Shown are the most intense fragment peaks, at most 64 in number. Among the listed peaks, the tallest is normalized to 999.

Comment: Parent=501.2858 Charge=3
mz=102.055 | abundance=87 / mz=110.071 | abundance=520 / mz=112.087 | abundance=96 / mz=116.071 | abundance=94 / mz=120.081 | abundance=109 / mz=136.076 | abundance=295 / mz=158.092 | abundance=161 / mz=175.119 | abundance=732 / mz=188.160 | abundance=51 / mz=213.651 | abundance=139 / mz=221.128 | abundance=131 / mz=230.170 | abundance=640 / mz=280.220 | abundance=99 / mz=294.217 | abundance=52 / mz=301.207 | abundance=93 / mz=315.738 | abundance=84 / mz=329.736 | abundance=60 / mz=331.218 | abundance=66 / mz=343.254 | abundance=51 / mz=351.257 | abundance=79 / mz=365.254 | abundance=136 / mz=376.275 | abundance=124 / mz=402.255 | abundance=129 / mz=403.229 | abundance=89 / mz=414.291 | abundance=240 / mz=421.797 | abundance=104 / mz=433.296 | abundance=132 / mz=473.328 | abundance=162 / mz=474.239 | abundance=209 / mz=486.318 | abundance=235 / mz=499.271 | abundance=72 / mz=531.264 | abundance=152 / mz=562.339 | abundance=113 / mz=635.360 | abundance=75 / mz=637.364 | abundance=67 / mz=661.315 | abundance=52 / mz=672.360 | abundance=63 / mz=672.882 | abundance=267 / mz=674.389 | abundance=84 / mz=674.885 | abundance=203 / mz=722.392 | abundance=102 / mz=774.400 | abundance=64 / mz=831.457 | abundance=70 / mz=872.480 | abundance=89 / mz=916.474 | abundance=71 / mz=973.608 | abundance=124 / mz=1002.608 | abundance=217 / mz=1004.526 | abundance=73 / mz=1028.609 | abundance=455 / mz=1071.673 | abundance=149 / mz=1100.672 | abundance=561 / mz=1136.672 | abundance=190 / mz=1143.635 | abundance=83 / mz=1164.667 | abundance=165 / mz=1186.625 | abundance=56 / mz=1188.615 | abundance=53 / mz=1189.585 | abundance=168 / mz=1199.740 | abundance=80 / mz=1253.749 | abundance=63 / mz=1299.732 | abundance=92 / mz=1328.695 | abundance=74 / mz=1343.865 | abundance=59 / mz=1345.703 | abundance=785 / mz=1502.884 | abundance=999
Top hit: [TMT6plex]-EDGLK[TMT6plex]YYR
Match confidence: 0.99
Formula: C63[13C]8H110N14[15N]2O19; Share of listed intensity explained: 30%; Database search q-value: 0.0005; From protein: Pyruvate dehydrogenase E1 component subunit alpha, somatic form, mitochondrial (PDHA1, P08559); Position in protein: 59-66; Protein's organism: Homo sapiens; Measured neutral mass: 1500.836 Da
Ion assignments: y(1) (175.12); y(6) (1028.61); y(7) (1143.64); b(2) (474.24); b(3) (531.26); b(6) (1164.67); y(1)-NH3 (158.09); a(1) (331.22); a(6) (1136.67); imm(E) (102.06); imm(R-NH3) (112.09); imm(Y) (136.08); tag ion (230.17)

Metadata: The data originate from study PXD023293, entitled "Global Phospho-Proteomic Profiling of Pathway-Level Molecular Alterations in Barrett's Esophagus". This one is from Homo sapiens. Proteins were proteolysed with trypsin. For these measurements the instrument was Q Exactive HF-X. Charge deconvolution was applied to those fragments whose charge was readable.